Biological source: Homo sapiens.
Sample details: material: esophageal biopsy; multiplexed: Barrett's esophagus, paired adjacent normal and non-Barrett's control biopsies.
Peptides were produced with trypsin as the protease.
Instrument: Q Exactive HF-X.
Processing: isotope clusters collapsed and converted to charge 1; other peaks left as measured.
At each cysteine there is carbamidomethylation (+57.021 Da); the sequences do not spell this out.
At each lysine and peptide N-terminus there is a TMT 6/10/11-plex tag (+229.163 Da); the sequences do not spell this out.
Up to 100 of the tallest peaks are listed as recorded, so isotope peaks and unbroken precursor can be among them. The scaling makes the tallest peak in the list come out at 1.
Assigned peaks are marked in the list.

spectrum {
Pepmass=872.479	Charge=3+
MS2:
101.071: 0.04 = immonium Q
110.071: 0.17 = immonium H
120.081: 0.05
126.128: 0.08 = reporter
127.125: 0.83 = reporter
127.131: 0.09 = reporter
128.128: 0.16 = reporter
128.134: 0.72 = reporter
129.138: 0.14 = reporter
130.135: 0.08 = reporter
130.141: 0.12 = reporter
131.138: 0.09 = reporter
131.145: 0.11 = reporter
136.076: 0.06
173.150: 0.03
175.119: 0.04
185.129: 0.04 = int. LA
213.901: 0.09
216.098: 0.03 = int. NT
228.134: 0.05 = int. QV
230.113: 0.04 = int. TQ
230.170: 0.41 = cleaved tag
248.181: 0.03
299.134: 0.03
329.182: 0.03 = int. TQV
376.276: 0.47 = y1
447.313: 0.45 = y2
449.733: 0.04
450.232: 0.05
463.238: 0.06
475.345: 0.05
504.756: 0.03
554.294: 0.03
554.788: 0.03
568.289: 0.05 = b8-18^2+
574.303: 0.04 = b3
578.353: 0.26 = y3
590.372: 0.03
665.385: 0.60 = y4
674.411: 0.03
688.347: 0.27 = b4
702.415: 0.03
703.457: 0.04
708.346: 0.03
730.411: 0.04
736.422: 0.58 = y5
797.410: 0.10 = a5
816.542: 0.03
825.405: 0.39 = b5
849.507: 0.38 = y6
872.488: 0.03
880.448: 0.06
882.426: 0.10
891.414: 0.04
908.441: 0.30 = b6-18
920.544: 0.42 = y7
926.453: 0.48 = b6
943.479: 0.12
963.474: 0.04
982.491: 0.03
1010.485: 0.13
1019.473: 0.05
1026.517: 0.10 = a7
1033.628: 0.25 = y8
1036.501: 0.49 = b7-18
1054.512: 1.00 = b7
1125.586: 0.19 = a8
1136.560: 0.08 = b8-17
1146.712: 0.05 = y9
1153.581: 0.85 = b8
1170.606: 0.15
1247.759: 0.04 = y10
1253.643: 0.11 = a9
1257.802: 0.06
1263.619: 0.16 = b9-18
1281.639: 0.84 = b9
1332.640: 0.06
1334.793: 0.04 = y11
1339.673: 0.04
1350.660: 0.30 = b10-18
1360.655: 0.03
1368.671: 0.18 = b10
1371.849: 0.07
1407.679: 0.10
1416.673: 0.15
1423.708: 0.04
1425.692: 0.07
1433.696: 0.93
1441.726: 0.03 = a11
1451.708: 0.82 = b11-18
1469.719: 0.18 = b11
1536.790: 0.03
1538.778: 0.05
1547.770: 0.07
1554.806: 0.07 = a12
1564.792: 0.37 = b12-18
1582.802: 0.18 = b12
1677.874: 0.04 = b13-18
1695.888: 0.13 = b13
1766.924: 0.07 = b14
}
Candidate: ENTNHTQVQSTLLALASMAK, 0.99
Modifications: only the fixed ones | Explained intensity: 82% | Bond coverage: 17 of 19 | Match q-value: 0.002 | Protein's organism: Homo sapiens | Precursor neutral mass: 2614.415 Da | Specificity: one end was not made by the enzyme | Order not fixed by the main ion series: E1-T3